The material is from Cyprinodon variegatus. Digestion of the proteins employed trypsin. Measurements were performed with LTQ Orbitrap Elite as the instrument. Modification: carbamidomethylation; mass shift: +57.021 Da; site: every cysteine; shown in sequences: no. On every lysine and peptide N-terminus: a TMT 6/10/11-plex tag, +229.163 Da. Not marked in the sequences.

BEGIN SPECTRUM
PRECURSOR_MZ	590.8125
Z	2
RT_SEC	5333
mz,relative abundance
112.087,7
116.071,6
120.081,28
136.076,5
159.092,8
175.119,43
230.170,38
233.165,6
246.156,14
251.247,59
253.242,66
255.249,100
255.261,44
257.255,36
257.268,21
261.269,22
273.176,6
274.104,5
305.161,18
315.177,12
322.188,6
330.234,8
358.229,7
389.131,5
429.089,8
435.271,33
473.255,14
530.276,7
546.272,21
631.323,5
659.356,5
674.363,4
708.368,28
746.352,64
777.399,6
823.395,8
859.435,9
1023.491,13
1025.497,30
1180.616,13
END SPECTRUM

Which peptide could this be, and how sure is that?
QDGTDLFR, 0.99

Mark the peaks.
- Imm-R-NH3, 112.087
- Imm-F, 120.081
- y1, 175.119
- cleaved tag, 230.170
- internal DGT, 274.104
- y2-NH3, 305.161
- y2, 322.188
- a1, 330.234
- b1, 358.229
- internal DGTD, 389.131
- y3, 435.271
- b2, 473.255
- b3, 530.276
- b4, 631.323
- y6, 708.368
- b5, 746.352
- y7, 823.395
- b6, 859.435
- precursor, 1180.616